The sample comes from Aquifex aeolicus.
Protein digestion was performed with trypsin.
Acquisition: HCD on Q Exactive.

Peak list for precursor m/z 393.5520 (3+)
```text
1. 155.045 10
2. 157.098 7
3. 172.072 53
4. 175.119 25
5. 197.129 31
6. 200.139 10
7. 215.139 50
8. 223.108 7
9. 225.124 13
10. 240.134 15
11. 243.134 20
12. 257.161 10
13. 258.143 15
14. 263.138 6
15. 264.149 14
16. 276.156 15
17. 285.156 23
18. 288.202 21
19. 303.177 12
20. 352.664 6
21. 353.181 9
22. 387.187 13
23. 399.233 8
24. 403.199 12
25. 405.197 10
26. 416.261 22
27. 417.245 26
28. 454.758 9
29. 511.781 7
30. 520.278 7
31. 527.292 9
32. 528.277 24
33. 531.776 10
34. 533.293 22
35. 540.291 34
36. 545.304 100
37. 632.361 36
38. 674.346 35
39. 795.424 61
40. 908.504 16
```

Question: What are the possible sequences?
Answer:
1) VGNLYVKEEK | 99%

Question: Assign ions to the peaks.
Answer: b2 at 157.098; y2-H2O at 258.143; y2 at 276.156; int. GNL at 285.156; y3-H2O at 387.187; y3 at 405.197; y7²⁺ at 454.758; y8²⁺ at 511.781; int. YVKE at 520.278; y9-NH3²⁺ at 531.776; y4 at 533.293; y9²⁺ at 540.291; y5 at 632.361; y6 at 795.424; y7 at 908.504

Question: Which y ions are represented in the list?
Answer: y2, y3, y4, y5, y6, y7, y8 and y9.

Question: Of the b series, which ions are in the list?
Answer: b2.

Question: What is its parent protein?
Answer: DUF505 domain-containing protein (EYH37_06050, A0A9D0YPY0), residues 582 to 591.

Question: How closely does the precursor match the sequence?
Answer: The expected m/z is 393.5520, making the error -0.1 ppm.